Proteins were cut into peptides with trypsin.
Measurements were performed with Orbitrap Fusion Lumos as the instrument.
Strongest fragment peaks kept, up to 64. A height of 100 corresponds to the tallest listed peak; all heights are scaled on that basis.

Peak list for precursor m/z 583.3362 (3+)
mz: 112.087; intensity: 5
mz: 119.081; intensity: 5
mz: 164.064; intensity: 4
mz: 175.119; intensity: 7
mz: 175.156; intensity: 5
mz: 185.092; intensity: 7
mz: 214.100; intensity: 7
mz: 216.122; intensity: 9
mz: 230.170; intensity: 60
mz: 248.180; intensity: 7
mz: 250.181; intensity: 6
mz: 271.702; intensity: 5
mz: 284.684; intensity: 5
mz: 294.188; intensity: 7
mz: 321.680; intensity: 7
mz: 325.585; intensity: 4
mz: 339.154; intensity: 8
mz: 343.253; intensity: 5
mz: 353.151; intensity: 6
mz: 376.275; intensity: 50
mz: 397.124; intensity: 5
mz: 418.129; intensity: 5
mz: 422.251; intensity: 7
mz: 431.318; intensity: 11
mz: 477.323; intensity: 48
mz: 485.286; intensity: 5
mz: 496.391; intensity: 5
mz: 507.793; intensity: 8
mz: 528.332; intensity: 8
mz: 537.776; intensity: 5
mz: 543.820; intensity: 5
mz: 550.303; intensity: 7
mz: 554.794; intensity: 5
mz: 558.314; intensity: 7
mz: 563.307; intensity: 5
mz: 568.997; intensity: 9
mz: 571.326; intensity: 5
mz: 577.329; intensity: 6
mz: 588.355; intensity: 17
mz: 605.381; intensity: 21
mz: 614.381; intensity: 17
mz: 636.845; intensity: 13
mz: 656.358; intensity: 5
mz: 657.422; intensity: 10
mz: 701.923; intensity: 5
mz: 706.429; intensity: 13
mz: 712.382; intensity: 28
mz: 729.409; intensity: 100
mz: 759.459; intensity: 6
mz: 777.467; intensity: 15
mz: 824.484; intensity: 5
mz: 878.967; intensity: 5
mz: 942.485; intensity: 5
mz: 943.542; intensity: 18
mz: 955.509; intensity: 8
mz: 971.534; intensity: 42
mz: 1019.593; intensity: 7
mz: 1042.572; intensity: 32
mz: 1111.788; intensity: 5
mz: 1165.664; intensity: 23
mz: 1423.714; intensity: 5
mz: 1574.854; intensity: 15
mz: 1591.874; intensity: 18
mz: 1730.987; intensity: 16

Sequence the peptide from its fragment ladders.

Neutral mass 1746.987 Da (precursor m/z 583.3362, 3+).

y series | from C-terminus | start H2O + H+ (19.018):
y1 376.275: +357.257 = K(+229.16)
y2 477.323: +101.048 = T
y3 605.381: +128.058 = Q
y4 706.429: +101.048 = T
y5 777.467: +71.038 = A
y7 1019.593: +242.126 = maybe E + L/I; order not shown
From the final y ion to the whole peptide (MH+): 728.40 = a stretch that the mass alone does not identify

b-ion ladder, read starting at the N-terminus, from a single proton (1.007):
b1 343.253: +342.246 = L/I with the terminal +229.16
b3 614.381: +271.128 = maybe D + R; order not shown
b4 729.409: +115.028 = D
b6 971.534: +242.125 = maybe E + L/I; order not shown
b7 1042.572: +71.038 = A

That gives [TMT6plex]-L{271.128}D{242.125}ATQTK[TMT6plex]; these steps do not settle the rest. L is written for L/I.

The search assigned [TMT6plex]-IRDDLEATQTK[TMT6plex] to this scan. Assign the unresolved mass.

- RD: calculated 271.128, observed 271.128
- LE: calculated 242.127, observed 242.125
Its calculated mass is 1746.988 Da, and the precursor gives 1746.987.

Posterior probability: 0.99
Assigned peaks:
112.087	imm. R-NH3
230.170	intact tag
250.181	b2++
294.188	y3-H2O++
343.253	b1
376.275	y1
477.323	y2
563.307	b8-H2O++
577.329	prec-H2O+++
588.355	y3-NH3
605.381	y3
614.381	b3
706.429	y4
712.382	b4-NH3
729.409	b4
759.459	y5-H2O
777.467	y5
824.484	b5-H2O
943.542	a6
971.534	b6
1019.593	y7
1042.572	b7